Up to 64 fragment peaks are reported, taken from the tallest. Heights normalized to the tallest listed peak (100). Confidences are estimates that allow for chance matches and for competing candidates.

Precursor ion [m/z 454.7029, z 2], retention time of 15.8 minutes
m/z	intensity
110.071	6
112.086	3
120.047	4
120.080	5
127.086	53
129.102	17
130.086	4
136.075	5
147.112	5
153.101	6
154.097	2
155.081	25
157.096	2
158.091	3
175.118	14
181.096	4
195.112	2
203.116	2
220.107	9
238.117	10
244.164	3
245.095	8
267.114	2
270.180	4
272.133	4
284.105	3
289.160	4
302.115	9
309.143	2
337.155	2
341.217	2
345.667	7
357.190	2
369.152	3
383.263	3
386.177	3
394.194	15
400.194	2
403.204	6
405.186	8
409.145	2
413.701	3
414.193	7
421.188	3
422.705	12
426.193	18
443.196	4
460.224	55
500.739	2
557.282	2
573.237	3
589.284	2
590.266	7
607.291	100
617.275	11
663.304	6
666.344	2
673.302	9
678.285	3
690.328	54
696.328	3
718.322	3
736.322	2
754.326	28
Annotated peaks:
112.086	R-NH3 immonium
120.080	F immonium
127.086	a2
155.081	b2
158.091	y1-NH3
175.118	y1
238.117	b3-CH4SO
245.095	internal PM(+15.99)
272.133	y2-NH3
284.105	b3-H2O
289.160	y2
302.115	b3
369.152	y6-NH3 2+
386.177	y3-NH3
394.194	y7-CH4SO 2+
403.204	y3
422.705	parent-CH4SO 2+
426.193	y7 2+
443.196	y4-NH3
460.224	y4
590.266	y5-NH3
607.291	y5
690.328	y6-CH4SO
754.326	y6
Ranked matches: {"GPM(+15.99)FGNNR": "99%"}
Chemical formula: C37H57N13O12S; Bonds covered: 7 of 7; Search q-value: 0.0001; Observed mass: 907.391 Da; Stretches of unproven order: none

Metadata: The sample was digested using trypsin. Measured on Orbitrap Exploris 480 (HCD).